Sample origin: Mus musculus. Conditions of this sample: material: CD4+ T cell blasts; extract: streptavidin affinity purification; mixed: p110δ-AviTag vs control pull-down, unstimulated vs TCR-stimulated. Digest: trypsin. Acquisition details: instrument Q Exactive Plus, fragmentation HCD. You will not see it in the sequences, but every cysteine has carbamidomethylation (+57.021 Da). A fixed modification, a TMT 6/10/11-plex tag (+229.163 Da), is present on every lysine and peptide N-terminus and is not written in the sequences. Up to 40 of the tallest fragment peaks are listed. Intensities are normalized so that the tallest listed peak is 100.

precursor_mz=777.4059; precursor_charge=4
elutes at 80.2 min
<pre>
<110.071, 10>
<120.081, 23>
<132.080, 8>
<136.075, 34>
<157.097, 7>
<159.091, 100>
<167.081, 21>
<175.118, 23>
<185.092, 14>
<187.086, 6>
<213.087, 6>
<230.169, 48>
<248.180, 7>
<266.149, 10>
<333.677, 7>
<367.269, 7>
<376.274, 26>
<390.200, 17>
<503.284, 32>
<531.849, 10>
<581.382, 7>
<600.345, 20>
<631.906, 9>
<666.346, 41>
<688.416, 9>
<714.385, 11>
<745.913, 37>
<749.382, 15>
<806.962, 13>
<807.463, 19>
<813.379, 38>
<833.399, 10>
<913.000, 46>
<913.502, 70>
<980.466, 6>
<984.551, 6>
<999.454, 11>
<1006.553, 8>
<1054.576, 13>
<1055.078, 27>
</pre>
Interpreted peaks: 175.12 y1 | 600.35 y6 | 714.39 y7 | 806.96 y13(2+) | 913.00 y15(2+) | 1054.58 y18(2+) | 390.20 b1 | 503.28 b2 | 666.35 b3 | 813.38 b4 | 999.45 b5 | 749.38 b4-CH4SO | 157.10 internal PS-CO | 167.08 internal PS-H2O | 185.09 internal PS | 213.09 internal PD | 136.08 imm(Y) | 159.09 imm(W) | 230.17 cleaved tag | 807.46 y13(2+) isotope | 913.50 y15(2+) isotope | 1055.08 y18(2+) isotope
Best candidate: CLYM(+15.99)WPSVPDEKGELLNPAGTVR
Confidence: fairly high, 90%
Chemical formula: C133[13C]8H222N32[15N]2O40S2; Calculated monoisotopic mass: 3105.6033 Da; Share of listed intensity explained: 75%; Cleavages seen: 10 of 22; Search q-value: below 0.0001; Observed mass: 3105.594 Da